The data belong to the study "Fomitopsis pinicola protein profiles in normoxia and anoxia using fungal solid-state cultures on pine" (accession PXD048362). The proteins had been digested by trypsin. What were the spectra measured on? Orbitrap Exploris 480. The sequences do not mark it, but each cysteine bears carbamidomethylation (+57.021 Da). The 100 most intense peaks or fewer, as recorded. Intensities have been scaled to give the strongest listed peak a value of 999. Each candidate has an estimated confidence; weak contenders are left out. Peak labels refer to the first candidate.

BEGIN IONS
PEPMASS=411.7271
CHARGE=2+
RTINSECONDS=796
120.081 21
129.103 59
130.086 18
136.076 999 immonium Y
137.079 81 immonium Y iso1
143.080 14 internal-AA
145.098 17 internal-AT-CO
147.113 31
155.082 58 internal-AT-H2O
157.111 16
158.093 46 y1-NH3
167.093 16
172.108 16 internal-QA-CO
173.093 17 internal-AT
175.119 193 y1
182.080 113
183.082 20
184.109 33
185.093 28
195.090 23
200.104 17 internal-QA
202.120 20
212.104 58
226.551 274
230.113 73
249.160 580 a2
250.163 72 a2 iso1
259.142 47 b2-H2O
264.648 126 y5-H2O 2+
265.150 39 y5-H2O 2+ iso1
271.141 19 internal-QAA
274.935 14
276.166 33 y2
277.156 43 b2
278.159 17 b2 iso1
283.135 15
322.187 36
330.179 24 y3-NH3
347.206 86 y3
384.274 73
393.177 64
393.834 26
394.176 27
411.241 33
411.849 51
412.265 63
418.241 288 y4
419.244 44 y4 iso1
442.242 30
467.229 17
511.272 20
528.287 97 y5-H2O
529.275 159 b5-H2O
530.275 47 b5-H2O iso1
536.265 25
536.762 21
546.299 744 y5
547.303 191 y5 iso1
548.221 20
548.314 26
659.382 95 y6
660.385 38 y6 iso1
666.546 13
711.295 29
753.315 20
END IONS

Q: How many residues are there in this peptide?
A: The peptide has 7 residues.

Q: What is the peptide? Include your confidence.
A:
1. YIQAATR (0.99)

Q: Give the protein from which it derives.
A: Clathrin heavy chain (DAEQUDRAFT_724880, A0A165RHC5, Daedalea quercina), residues 737 to 743; number of other genes with the same peptide: 1.